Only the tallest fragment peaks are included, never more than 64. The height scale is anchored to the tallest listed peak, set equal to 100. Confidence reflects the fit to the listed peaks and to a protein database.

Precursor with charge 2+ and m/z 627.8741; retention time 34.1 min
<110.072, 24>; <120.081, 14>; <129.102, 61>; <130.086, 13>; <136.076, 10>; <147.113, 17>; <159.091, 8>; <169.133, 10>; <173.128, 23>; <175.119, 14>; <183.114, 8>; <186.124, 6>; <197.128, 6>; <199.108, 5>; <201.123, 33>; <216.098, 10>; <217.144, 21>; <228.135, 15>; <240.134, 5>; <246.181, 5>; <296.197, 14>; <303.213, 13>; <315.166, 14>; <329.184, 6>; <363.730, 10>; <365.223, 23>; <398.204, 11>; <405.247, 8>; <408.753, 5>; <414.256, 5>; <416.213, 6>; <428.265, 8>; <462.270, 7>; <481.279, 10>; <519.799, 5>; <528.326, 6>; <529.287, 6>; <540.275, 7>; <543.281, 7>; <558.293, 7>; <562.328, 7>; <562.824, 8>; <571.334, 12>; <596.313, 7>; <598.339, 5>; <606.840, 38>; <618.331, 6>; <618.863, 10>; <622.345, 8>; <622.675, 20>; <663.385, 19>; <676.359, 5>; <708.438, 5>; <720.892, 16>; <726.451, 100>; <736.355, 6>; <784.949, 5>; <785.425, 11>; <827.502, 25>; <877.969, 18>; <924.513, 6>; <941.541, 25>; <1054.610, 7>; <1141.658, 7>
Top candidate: ISLNTPPGTKVK
Confidence: 0.99
Could also be: none in contention
Mods: none
Formula: C56H99N15O17
Calculated monoisotopic mass: 1253.7343 Da
Mass error: -0.5 ppm
Intensity explained: 55%
Backbone bonds with an ion: 7 of 11
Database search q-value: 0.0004
From protein: Tudor domain-containing protein 3 (Tdrd3, Q91W18)
Protein's organism: Mus musculus
Neutral mass: 1253.734 Da
Peak assignments: {"147.11": "y1", "246.18": "y2", "726.45": "y7", "363.73": "y7(2+)", "827.50": "y8", "414.26": "y8(2+)", "941.54": "y9", "1141.66": "y11", "571.33": "y11(2+)", "201.12": "b2", "129.10": "y1-H2O", "130.09": "y1-NH3", "708.44": "y7-H2O", "405.25": "y8-H2O(2+)", "924.51": "y9-NH3", "462.27": "y9-H2O(2+)", "562.33": "y11-H2O(2+)", "562.82": "y11-NH3(2+)", "183.11": "b2-H2O", "296.20": "b3-H2O", "173.13": "a2", "618.86": "precursor-H2O(2+)", "199.11": "int. TP", "216.10": "int. NT", "228.14": "int. LN", "315.17": "int. SLN", "329.18": "int. LNT", "416.21": "int. SLNT", "481.28": "int. PPGTK"}

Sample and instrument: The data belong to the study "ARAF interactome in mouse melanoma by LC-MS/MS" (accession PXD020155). Species sampled: Mus musculus. Conditions of this sample: strain: NRAS-mutated mouse melanoma cells; material: cultured melanoma cells; medium: HAM F-12 with 10% fetal bovine serum; extract: anti-ARAF immunoprecipitation, on-bead tryptic digest. The protease used was trypsin. Spectra were acquired by HCD fragmentation; the instrument was Q Exactive HF-X.